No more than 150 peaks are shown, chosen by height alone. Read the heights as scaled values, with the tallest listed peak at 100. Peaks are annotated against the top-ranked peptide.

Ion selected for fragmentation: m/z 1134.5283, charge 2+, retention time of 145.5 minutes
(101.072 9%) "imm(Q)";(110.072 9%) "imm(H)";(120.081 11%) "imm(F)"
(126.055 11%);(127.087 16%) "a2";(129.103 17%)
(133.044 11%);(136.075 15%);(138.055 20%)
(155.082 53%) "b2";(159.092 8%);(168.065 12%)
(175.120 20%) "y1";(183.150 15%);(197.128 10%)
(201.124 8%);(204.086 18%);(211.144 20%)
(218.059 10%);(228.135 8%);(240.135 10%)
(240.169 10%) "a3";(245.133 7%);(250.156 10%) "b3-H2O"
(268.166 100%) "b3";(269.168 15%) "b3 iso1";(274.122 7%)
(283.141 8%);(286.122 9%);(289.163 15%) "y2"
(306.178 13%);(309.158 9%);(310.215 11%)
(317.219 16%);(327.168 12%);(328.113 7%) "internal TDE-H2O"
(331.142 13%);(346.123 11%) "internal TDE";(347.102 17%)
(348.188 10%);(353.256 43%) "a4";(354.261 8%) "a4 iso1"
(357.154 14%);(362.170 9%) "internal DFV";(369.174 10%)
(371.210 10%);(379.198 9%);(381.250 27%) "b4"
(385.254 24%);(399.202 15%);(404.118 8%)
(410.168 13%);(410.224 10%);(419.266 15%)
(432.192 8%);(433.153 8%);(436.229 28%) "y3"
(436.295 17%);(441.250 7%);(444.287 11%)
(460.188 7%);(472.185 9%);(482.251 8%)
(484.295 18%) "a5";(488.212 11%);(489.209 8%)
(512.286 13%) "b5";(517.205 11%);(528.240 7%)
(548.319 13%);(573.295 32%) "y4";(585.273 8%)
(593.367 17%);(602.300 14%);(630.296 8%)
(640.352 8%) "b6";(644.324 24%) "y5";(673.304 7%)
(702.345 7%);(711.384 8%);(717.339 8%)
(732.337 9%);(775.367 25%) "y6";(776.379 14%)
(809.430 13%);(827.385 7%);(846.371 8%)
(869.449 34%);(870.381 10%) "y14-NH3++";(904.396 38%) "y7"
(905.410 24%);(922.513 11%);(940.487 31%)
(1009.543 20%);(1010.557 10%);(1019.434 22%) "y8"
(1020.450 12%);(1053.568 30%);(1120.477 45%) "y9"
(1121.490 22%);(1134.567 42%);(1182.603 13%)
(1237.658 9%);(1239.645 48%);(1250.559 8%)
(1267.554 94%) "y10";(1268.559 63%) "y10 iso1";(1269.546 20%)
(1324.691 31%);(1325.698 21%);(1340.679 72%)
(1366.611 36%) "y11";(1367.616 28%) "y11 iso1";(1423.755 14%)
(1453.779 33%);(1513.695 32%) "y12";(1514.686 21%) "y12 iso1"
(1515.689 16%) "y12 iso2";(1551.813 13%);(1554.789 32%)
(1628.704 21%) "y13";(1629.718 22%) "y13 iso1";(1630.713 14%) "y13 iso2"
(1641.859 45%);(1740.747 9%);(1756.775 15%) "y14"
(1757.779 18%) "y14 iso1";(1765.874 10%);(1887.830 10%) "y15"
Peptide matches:
1. GPLLMQDFVFTDEMAHFNR, confident
Chemical formula: C102H150N26O29S2 | Error: -3.7 ppm | Protein: Catalase (DPMN_042143, A0A9D4HWP6) | Location: 45-63 | Neutral mass: 2267.042 Da

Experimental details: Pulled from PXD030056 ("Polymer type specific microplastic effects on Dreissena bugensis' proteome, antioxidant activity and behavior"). This one is from Dreissena rostriformis bugensis. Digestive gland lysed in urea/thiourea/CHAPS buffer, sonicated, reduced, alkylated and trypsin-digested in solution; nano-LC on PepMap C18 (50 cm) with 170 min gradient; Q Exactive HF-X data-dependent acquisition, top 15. Digestion: trypsin. Measurements were performed with Q Exactive HF-X as the instrument.